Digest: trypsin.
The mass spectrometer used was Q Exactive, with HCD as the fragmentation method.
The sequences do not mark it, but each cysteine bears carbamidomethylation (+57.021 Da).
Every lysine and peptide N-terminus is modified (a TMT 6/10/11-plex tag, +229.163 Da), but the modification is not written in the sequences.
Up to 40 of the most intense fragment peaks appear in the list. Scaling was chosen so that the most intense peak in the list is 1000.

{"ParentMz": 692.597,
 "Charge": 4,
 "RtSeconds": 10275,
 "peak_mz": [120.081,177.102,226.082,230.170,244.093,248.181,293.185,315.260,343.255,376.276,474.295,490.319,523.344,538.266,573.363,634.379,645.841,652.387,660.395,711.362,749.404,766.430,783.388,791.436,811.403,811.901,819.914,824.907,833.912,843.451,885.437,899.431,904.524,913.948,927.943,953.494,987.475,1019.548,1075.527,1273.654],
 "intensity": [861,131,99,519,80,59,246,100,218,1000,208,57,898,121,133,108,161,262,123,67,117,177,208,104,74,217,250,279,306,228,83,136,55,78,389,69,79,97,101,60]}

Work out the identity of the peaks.
376.276 -> y1 +K, 523.344 -> y2 +F, 652.387 -> y3 +E, 766.430 -> y4 +N, 343.255 -> b1 +L, 474.295 -> b2 +M, 573.363 -> b3 +V, 660.395 -> b4 +S, 791.436 -> b5 +M, 904.524 -> b6 +L, 1019.548 -> b7 +D, 645.841 -> b9++ +RD, 711.362 -> b10++ +M, 783.388 -> b12++ +SG, 833.912 -> b13++ +T, 899.431 -> b14++ +M, 927.943 -> b15++ +G, 634.379 -> y3-H2O, 749.404 -> y4-NH3, 953.494 -> y6-NH3, 1273.654 -> b9-NH3, 824.907 -> b13-H2O++, 315.260 -> a1, 226.082 -> int(NE-H2O), 244.093 -> int(NE), 120.081 -> immonium F, 230.170 -> intact tag

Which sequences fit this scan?
LMVSMLDRDMSGTMGFNEFK (prob. 0.99)